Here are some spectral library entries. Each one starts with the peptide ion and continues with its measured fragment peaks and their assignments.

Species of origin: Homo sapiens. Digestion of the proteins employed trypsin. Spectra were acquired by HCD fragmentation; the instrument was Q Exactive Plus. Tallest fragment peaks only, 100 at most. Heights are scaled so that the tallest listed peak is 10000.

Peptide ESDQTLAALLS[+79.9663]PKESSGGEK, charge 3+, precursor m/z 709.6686
101.072, 1656 (imm(Q))
102.055, 4915 (a1)
104.053, 485
110.072, 1810
120.081, 2822
126.055, 2147
127.087, 1002
129.066, 923
129.102, 6602 (y1-18)
130.087, 2363 (y1-17)
133.061, 2113
136.075, 1917
143.118, 1467
147.113, 4563 (y1)
155.081, 1069
169.097, 506
171.076, 2546
171.113, 2130
175.119, 1796
181.061, 1556
185.092, 514
185.128, 1484 (internal-LA)
187.144, 983 (internal-TL-28)
189.087, 2145 (a2)
199.071, 3184 (b2-18)
199.108, 942
211.143, 1088
212.104, 1769
213.087, 1099
215.139, 1030 (internal-TL)
217.082, 1256 (b2)
226.083, 550
226.118, 1306
226.153, 753 (internal-PK)
227.066, 483
230.114, 921 (y5-18(2+))
240.098, 790
240.133, 516
244.093, 2939 (internal-DQ)
255.144, 1061
256.166, 3003 (internal-LAA)
258.145, 1198 (y2-18)
268.093, 855
272.172, 541
283.141, 870
286.175, 1017 (internal-TLA)
296.089, 1648
310.102, 1421
314.098, 2964 (b3-18)
314.188, 901
325.185, 1239
327.129, 1004
328.113, 478
331.125, 3091 (internal-SDQ)
357.212, 901 (internal-TLAA)
442.156, 1245 (b4-18)
459.731, 945 (y9(2+))
468.244, 487
484.242, 486
486.291, 509
494.240, 2729 (y10-98(2+))
508.167, 1160
508.241, 1122
525.193, 3921
526.183, 1808
543.203, 3218 (b5-18)
550.783, 4397 (y11-98(2+))
564.258, 515 (y6)
587.297, 529
593.291, 939
603.295, 940
607.325, 4583 (y12-98(2+))
611.329, 2224
638.273, 1143
642.843, 6440 (y13-98(2+))
656.316, 1913 (y12(2+))
660.350, 1366
660.835, 513
665.410, 553
671.310, 1053
678.363, 10000 (y14-98(2+))
679.326, 1449
691.832, 4355 (y13(2+))
693.303, 1082 (y7)
716.845, 491
727.350, 6694 (y14(2+))
734.903, 4602 (y15-98(2+))
783.889, 3376 (y15(2+))
785.430, 5063 (y16-98(2+))
832.447, 547
834.419, 3384 (y16(2+))
840.938, 1019
889.921, 1086 (y17-17(2+))
906.961, 483 (y18-98(2+))
918.449, 3628 (y9)
987.482, 1906 (y10-98)
1085.449, 490 (y10)
1100.562, 2512 (y11-98)
1213.617, 831
1284.677, 775 (y13-98)
Assignment confidence: secure, 99%

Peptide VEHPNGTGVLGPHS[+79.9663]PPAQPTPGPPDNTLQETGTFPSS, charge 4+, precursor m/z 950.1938
101.072, 467 (imm(Q))
102.055, 299 (imm(E))
110.072, 1367 (imm(H))
120.081, 2666 (imm(F))
129.102, 530 (internal-GV-28)
136.076, 495
155.081, 508 (internal-GP)
157.097, 1494 (internal-GV)
159.076, 224 (internal-GT)
167.081, 367 (internal-PS-18)
171.113, 839 (internal-LG)
175.071, 259 (y2-18)
181.097, 274 (internal-PT-18)
185.092, 3601 (internal-PS)
193.082, 1053 (y2)
199.108, 645 (internal-PT)
213.086, 309 (internal-PD)
235.119, 409 (internal-HP)
242.113, 660
245.130, 358 (internal-FP)
254.113, 1066
258.108, 535 (internal-QE)
266.150, 283 (internal-PPA)
267.108, 247 (internal-EH)
272.124, 773 (y3-18)
290.134, 10000 (y3)
309.157, 260
348.166, 351 (b3-18)
353.144, 328
366.177, 2426 (b3)
394.208, 1353 (internal-PPAQ)
424.182, 276 (internal-PPDN)
437.203, 1238 (y4)
463.228, 263 (b4)
464.219, 554
481.206, 303
482.189, 261
499.214, 271
507.221, 326
525.237, 325
574.300, 518
577.269, 227 (b5)
578.260, 499 (internal-PGPPDN)
592.313, 399 (internal-PPAQPT)
643.340, 234
661.293, 426
679.306, 780
682.842, 425 (b14-98(2+))
696.320, 318 (y7)
697.336, 287
731.365, 302 (b15-98(2+))
731.856, 271
765.378, 292
766.368, 361
774.373, 264
792.377, 546
814.875, 321
815.401, 422 (b17-98(2+))
815.916, 396
855.919, 249
864.400, 893 (b17(2+))
865.416, 548
870.437, 351
870.926, 260
872.914, 240
873.414, 293 (b9-18)
879.440, 1365 (b18-98(2+))
891.429, 522 (b9)
895.420, 257
901.981, 666
914.430, 246
919.423, 311 (b18-18(2+))
919.925, 488 (b18-17(2+))
920.442, 684
928.426, 2612 (b18(2+))
969.488, 519
969.986, 789
978.492, 546 (b20-98(2+))
999.492, 294
1004.522, 514 (b10)
1005.500, 348
1005.969, 223
1009.967, 224
1018.472, 1061 (b20-18(2+))
1027.475, 402 (b20(2+))
1049.486, 333 (y10-17)
1050.476, 240
1055.512, 310 (b22-98(2+))
1061.528, 372 (b11)
1104.509, 244 (b22(2+))
1136.529, 376
1273.590, 235
1290.599, 656
1295.633, 325 (b13)
1308.606, 223
1364.665, 1199 (b14-98)
1392.688, 264
1438.653, 253
1455.665, 251
1490.668, 235
Assignment confidence: secure, 99%

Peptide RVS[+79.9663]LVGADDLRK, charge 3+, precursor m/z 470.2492
101.071, 1436 (internal-GA-28)
110.072, 836
112.087, 320 (imm(R-17))
115.087, 377
120.081, 970 (b2-17(2+))
126.091, 265
129.066, 1299 (internal-GA)
129.102, 2484 (y1-18)
130.066, 389
130.087, 731 (y1-17)
132.080, 406
136.061, 319
136.076, 311
138.067, 218
141.065, 249
143.081, 212
147.113, 1105 (y1)
153.715, 194
155.118, 427
157.096, 274 (internal-VG)
157.108, 383
159.079, 203
159.091, 1587
159.517, 217
167.081, 261
169.133, 230
170.060, 1071
171.112, 299
175.119, 1984
181.097, 238
183.112, 467
183.149, 228
189.086, 219
197.128, 222
199.108, 418
201.123, 409 (internal-DL-28)
205.647, 1405
208.653, 388 (y3(2+))
221.816, 210
229.118, 859 (internal-DL)
244.092, 378 (internal-GAD)
253.165, 259
255.182, 2546
256.177, 1647 (b2)
266.168, 338 (y4(2+))
286.188, 306 (y2-17)
288.203, 3025
303.213, 289 (y2)
304.168, 426
312.667, 310
323.679, 1301 (y5(2+))
325.197, 3079 (b3-98)
328.760, 206
333.192, 214
344.216, 231
353.222, 238
359.198, 832 (y6(2+))
387.708, 1111 (y7(2+))
403.232, 453
410.286, 2739
416.298, 3611 (y3)
438.282, 10000 (b4-98)
509.355, 1622
518.259, 431
528.327, 301
531.326, 1414 (y4)
537.349, 790 (b5-98)
566.376, 347
594.375, 2028 (b6-98)
646.345, 2158 (y5)
647.331, 349
692.349, 303 (b6)
717.388, 475 (y6)
756.397, 329 (y7-18)
774.408, 4050 (y7)
1029.274, 239
1358.741, 234
Assignment confidence: secure, 99%

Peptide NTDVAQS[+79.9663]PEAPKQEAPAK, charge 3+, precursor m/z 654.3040
101.071, 449 (imm(Q))
102.055, 472 (imm(E))
106.140, 292
110.072, 454
117.482, 338
126.055, 830
129.066, 1697
129.102, 2421 (y1-18)
130.086, 709 (y1-17)
143.082, 2937
147.113, 2627 (y1)
169.096, 408 (internal-AP)
171.076, 3694
179.596, 387
180.076, 383
187.108, 1770 (internal-DV-28)
188.103, 5073 (a2)
198.087, 1604 (b2-18)
199.071, 1823 (b2-17)
200.103, 656 (internal-AQ)
215.102, 752 (internal-DV)
216.098, 10000 (b2)
217.082, 583 (internal-TD)
218.150, 451 (y2)
226.154, 464 (internal-PK)
227.102, 580 (internal-PE)
252.098, 863
269.124, 2063
296.091, 447
296.123, 2109
297.192, 448 (y3-18)
298.139, 791 (internal-PEA)
313.113, 2074 (b3-18)
314.098, 1575 (b3-17)
315.203, 7148 (y3)
331.126, 2729 (b3)
361.228, 371
367.101, 568 (internal-AQS[+79.9663])
367.160, 413
384.189, 561
385.172, 475
386.241, 3435 (y4)
412.182, 650 (b4-18)
430.194, 433 (b4)
430.471, 372
434.750, 699 (y8(2+))
470.265, 3245 (y9(2+))
554.292, 2042 (internal-PKQEA)
583.313, 5220 (y11(2+))
617.826, 5249 (y12-98(2+))
625.328, 847 (y6-18)
632.323, 470
643.341, 737 (y6)
651.802, 363
672.846, 1608
673.342, 3611
681.843, 728 (y13-98(2+))
682.353, 467
699.854, 425
708.358, 450
717.371, 2487 (y14-98(2+))
722.329, 583 (y13-17(2+))
738.615, 409
759.053, 412
766.902, 709 (y15-98(2+))
815.899, 507 (y15(2+))
824.426, 595 (y16-98(2+))
851.412, 437
868.485, 4495 (y8)
939.517, 2007 (y9)
973.140, 374
1068.547, 579
1165.614, 3171 (y11)
1795.612, 409
Assignment confidence: secure, 99%